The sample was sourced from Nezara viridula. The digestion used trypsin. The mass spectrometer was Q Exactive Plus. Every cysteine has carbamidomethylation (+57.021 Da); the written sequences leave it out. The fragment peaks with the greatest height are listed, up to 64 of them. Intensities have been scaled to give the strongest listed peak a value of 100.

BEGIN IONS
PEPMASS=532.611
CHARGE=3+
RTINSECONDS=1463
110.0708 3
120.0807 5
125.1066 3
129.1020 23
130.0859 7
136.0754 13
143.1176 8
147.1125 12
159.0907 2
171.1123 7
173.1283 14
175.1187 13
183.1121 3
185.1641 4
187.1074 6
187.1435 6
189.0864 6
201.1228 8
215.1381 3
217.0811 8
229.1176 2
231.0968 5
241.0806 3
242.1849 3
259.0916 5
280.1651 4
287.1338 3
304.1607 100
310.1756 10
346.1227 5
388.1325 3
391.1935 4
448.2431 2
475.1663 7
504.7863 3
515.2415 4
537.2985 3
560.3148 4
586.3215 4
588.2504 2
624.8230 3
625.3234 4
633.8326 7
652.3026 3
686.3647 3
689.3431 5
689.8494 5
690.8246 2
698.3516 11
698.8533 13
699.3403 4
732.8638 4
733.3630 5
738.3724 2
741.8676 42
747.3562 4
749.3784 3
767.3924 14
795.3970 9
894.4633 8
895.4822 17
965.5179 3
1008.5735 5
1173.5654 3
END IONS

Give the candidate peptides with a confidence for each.
- LSEEEIKTENLYK	almost certain

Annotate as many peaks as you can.
* 147.11 = y1+
* 310.18 = y2+
* 537.30 = y4+
* 767.39 = y6+
* 895.48 = y7+
* 448.24 = y7++
* 1008.57 = y8+
* 504.79 = y8++
* 633.83 = y10++
* 698.35 = y11++
* 741.87 = y12++
* 201.12 = b2+
* 588.25 = b5+
* 1173.57 = b10+
* 129.10 = y1-H2O+
* 130.09 = y1-NH3+
* 749.38 = y6-H2O+
* 624.82 = y10-H2O++
* 625.32 = y10-NH3++
* 689.34 = y11-H2O++
* 732.86 = y12-H2O++
* 733.36 = y12-NH3++
* 183.11 = b2-H2O+
* 173.13 = a2+
* 189.09 = internal-SE-CO
* 217.08 = internal-SE
* 231.10 = internal-TE
* 241.08 = internal-EE-H2O
* 242.18 = internal-IK
* 259.09 = internal-EE
* 346.12 = internal-SEE
* 388.13 = internal-EEE
* 391.19 = internal-NLY
* 475.17 = internal-SEEE
* 136.08 = Imm-Y
* 689.85 = y11-H2O++ iso1
* 698.85 = y11++ iso1

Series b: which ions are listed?
b2, b5 and b10.